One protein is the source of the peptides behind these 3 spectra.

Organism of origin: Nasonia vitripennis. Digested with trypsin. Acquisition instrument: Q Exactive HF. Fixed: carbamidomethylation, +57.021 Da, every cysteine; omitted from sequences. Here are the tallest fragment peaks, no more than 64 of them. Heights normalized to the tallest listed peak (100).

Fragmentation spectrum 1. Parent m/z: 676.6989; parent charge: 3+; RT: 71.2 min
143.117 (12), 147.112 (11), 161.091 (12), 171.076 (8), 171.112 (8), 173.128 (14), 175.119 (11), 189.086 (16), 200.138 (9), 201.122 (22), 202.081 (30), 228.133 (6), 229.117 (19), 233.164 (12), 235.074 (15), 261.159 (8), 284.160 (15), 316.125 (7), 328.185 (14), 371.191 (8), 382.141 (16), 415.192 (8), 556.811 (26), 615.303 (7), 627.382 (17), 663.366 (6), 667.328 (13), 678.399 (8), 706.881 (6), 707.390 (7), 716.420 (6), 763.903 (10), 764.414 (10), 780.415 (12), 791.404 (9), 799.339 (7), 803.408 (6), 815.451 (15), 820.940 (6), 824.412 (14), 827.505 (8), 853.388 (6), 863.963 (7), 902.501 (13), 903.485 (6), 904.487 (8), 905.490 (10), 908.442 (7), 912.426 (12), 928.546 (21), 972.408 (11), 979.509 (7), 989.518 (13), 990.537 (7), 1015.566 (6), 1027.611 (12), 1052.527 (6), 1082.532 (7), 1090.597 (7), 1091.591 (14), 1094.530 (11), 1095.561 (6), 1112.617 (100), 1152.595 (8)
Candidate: TSLSLNSNVPSLHNYLLR
Est. probability: 0.99
Competing matches: none found
Assigned peaks: 175.12 y1, 678.40 y5, 815.45 y6, 928.55 y7, 1015.57 y8, 1112.62 y9, 556.81 y9^2, 663.37 y11^2, 706.88 y12^2, 763.90 y13^2, 863.96 y15^2, 189.09 b2, 171.08 b2-H2O, 284.16 b3-H2O, 371.19 b4-H2O, 1082.53 b11-H2O, 667.33 b13-NH3^2, 161.09 a2, 316.13 int NSN, 415.19 int NSNV

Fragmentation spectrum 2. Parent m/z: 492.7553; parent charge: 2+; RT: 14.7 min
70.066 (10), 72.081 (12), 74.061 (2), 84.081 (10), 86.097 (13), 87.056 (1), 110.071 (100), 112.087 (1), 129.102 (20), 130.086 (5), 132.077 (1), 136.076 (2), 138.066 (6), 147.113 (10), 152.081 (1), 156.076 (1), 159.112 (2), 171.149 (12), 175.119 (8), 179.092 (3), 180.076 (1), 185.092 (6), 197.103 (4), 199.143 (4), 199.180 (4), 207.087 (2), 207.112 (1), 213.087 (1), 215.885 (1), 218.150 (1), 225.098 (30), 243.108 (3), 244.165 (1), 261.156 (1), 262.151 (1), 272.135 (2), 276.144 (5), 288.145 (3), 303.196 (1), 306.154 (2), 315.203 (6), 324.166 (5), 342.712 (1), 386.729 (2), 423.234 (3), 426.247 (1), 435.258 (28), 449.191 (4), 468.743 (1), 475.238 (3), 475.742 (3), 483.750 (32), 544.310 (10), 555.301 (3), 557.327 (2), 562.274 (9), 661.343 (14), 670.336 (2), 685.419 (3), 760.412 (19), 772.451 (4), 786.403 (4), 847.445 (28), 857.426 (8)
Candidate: HSVVLCNR
Est. probability: 0.99
Competing matches: none found
Assigned peaks: 175.12 y1, 449.19 y3, 562.27 y4, 661.34 y5, 760.41 y6, 847.45 y7, 225.10 b2, 324.17 b3, 423.23 b4, 272.14 y2-NH3, 207.09 b2-H2O, 306.15 b3-H2O, 197.10 a2, 483.75 prec-H2O^2, 171.15 int VV-CO, 199.14 int VV, 72.08 imm(V), 86.10 imm(L/I), 87.06 imm(N), 110.07 imm(H), 112.09 imm(R-NH3)

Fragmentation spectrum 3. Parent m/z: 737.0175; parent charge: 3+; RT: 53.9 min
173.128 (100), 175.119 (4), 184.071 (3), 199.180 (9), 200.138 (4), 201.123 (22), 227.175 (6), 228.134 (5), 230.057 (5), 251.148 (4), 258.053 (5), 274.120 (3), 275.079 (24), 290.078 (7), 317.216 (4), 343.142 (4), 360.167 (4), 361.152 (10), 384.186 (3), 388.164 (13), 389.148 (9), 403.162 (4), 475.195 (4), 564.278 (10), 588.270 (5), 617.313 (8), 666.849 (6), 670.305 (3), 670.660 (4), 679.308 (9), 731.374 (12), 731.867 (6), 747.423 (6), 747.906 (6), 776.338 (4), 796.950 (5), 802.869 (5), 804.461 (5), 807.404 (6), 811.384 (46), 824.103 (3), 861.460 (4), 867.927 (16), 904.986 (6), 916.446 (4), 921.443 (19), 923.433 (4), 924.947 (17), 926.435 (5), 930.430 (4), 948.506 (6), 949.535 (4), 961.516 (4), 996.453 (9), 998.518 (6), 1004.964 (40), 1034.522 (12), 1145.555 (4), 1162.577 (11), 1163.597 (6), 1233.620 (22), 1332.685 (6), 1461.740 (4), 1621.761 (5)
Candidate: SICNICEVAQINKDCSGLK
Est. probability: 0.99
Competing matches: none found
Assigned peaks: 317.22 y3, 564.28 y5, 679.31 y6, 807.40 y7, 921.44 y8, 1034.52 y9, 1162.58 y10, 1233.62 y11, 617.31 y11^2, 1332.69 y12, 666.85 y12^2, 1461.74 y13, 731.37 y13^2, 1621.76 y14, 811.38 y14^2, 867.93 y15^2, 924.95 y16^2, 1004.96 y17^2, 201.12 b2, 361.15 b3, 475.20 b4, 1145.56 y10-NH3, 802.87 y14-NH3^2, 996.45 y17-NH3^2, 343.14 b3-H2O, 173.13 a2, 200.14 int NI-CO, 228.13 int NI, 274.12 int IC, 275.08 int CN, 290.08 int CE, 388.16 int ICN, 389.15 int CEV, 403.16 int ICE

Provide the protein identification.
Coatomer subunit alpha (A0A7M7H8T3).

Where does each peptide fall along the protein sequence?
HSVVLCNR (512-519), TSLSLNSNVPSLHNYLLR (965-982), SICNICEVAQINKDCSGLK (1196-1214).

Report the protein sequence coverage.
The peptides include 45 of the 1221 residues of the protein (4%).